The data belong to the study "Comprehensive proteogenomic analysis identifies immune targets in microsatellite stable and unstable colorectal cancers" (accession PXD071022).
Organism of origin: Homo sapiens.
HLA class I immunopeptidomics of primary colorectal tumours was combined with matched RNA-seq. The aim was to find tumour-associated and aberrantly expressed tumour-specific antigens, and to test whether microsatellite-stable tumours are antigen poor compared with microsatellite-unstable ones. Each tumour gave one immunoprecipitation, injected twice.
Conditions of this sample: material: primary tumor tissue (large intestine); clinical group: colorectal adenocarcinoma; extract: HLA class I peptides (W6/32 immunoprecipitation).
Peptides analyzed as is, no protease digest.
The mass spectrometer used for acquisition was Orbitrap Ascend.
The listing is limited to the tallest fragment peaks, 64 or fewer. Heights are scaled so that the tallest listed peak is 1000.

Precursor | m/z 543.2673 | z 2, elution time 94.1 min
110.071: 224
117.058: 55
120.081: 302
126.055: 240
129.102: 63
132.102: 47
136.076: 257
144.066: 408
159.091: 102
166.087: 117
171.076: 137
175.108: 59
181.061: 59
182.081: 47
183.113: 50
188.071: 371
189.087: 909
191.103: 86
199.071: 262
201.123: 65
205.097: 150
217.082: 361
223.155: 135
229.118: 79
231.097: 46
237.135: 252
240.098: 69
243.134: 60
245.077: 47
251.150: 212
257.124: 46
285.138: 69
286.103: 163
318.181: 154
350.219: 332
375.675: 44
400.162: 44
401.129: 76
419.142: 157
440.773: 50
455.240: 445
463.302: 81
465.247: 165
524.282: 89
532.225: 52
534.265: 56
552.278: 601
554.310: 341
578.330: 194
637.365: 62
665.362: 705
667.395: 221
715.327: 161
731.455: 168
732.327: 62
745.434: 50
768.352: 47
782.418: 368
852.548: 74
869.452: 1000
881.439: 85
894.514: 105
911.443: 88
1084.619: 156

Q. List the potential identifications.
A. DTSDIVHIW
Match confidence: 0.99

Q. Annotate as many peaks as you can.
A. 110.071 imm H, 159.091 imm W, 189.087 a(2), 199.071 b(2)-18, 201.123 internal-DI-28, 205.097 y(1), 217.082 b(2), 223.155 internal-HI-28, 229.118 internal-DI, 237.135 internal-VH, 251.150 internal-HI, 286.103 b(3)-18, 318.181 y(2), 350.219 internal-IVH, 375.675 b(7)-18^2+, 401.129 b(4)-18, 419.142 b(4), 455.240 y(3), 463.302 internal-IVHI, 465.247 internal-DIVH, 532.225 b(5), 534.265 prec-18^2+, 554.310 y(4), 667.395 y(5), 768.352 b(7), 782.418 y(6), 869.452 y(7), 881.439 b(8)

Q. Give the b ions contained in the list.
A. b2, b4, b5, b7 and b8.

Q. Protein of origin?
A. Centromere protein U (CENPU, Q71F23), residues 230 to 238.

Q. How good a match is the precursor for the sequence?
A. Calculated m/z 543.2667 implies an error of +1.0 ppm.

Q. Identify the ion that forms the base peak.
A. m/z 869.452 is due to y(7), that is, the last 7 residues (SDIVHIW), charge 1+.